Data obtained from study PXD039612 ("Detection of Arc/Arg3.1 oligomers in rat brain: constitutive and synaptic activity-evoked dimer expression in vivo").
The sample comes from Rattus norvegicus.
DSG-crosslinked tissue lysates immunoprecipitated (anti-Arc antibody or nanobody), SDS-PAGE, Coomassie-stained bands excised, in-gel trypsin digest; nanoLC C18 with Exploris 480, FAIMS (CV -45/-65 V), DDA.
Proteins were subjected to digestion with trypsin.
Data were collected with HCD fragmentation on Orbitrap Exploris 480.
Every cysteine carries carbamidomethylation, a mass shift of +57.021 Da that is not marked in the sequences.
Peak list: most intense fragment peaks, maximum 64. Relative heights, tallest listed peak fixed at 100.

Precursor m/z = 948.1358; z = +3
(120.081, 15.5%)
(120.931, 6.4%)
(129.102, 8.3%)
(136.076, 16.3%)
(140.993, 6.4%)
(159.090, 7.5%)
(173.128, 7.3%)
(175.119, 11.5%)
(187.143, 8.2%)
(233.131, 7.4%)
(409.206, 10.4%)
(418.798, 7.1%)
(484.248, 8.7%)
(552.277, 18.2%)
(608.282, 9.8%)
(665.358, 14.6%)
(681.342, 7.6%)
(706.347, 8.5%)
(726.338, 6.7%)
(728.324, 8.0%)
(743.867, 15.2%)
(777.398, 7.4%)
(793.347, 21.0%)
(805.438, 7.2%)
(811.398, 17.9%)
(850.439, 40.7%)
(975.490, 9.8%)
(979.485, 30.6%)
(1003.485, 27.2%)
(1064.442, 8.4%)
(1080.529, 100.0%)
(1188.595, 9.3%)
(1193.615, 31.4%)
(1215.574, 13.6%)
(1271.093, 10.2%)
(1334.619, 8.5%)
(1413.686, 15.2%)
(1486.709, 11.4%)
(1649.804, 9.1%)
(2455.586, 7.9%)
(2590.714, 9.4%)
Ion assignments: 1080.53 = y9+; 850.44 = y7+; 1193.62 = y10+; 979.49 = y8+; 1003.49 = b9+; 793.35 = b7+; 552.28 = y4+; 136.08 = imm. Y; 743.87 = b14++; 1413.69 = y12+; 665.36 = y5+; 1215.57 = b11+; 175.12 = y1+; 1486.71 = b14+; 608.28 = b11++; 975.49 = a9+; 1649.80 = b15+; 1334.62 = b24++; 706.35 = b13-H2O++
Peptide matches:
  PNDDITHPIPDLTGYITEGQIYVDR	0.99
Elemental formula: C126H192N32O43
Precursor mass error: +1.2 ppm
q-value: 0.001
Protein: V-type proton ATPase subunit B, brain isoform (Atp6v1b2, P62815)
Protein positions: 357-381
Protein's organism: Rattus norvegicus
Neutral mass: 2841.386 Da